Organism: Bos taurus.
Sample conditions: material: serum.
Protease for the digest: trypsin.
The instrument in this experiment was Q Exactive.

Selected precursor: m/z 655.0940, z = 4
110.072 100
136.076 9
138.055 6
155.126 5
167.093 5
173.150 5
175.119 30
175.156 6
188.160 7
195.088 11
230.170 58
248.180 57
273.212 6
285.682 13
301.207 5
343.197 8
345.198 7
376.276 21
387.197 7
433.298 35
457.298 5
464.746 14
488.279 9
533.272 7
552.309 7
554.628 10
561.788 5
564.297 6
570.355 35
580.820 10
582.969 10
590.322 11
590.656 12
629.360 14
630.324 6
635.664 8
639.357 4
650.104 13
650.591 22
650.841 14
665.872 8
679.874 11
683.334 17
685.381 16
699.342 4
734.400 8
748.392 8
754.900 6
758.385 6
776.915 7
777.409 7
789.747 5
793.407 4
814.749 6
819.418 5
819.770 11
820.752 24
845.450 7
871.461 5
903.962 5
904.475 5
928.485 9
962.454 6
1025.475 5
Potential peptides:
1) [+229.1629]-DSGK[+229.1629]EQGPTHGHGWDHGK[+229.1629]	99%
Chemical formula: C105[13C]12H176N31[15N]3O34 | Monoisotopic mass: 2616.3402 Da | Matched intensity: 59% | Observed mass: 2616.347 Da
Identified fragments: 376.276 is y1 | 433.298 is y2 | 570.355 is y3 | 285.682 is y3^2 | 685.381 is y4 | 343.197 is y4^2 | 871.461 is y5 | 928.485 is y6 | 464.746 is y6^2 | 533.272 is y7^2 | 561.788 is y8^2 | 630.324 is y9^2 | 758.385 is y17^3 | 345.198 is b1 | 488.279 is b5^2 | 552.309 is b6^2 | 580.820 is b7^2 | 679.874 is b9^2 | 748.392 is b10^2 | 776.915 is b11^2 | 845.450 is b12^2 | 582.969 is b13^3 | 683.334 is b15^3 | 650.591 is parent-H2O^4 | 650.841 is parent-NH3^4 | 167.093 is internal-HG-CO | 195.088 is internal-HG | 110.072 is imm. H | 230.170 is intact tag